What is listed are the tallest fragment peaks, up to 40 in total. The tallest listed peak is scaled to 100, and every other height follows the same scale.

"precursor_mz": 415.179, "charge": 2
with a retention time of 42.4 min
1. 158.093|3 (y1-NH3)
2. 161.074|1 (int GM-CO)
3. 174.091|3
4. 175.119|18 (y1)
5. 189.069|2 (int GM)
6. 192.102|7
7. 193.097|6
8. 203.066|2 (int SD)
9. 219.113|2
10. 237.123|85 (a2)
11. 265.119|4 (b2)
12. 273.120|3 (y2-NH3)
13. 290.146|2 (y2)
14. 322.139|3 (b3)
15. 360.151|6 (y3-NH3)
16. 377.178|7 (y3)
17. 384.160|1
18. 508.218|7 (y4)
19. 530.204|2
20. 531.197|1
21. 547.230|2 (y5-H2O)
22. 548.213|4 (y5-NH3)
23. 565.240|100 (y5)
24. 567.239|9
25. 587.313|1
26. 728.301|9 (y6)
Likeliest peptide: TYGMSDR [0.99]
Modifications: none
Monoisotopic mass: 828.3436 Da
Bond coverage: 6 of 6
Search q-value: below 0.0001
Precursor neutral mass: 828.343 Da
Residues the ladder does not order: none

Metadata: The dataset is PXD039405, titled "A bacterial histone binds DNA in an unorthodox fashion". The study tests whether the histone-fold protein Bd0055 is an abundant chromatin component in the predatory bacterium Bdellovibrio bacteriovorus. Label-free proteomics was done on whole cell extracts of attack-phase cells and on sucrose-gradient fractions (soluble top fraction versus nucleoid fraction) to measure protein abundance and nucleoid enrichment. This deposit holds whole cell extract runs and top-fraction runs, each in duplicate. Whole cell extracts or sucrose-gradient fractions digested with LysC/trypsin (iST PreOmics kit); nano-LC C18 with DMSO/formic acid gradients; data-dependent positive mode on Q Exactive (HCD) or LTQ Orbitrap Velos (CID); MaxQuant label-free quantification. Conditions of this sample: organism: Bdellovibrio bacteriovorus; material: cells; extract: whole cell extract; method: Q Exactive, HCD, 120 min gradient. Enzyme: trypsin. The method of fragmentation was HCD.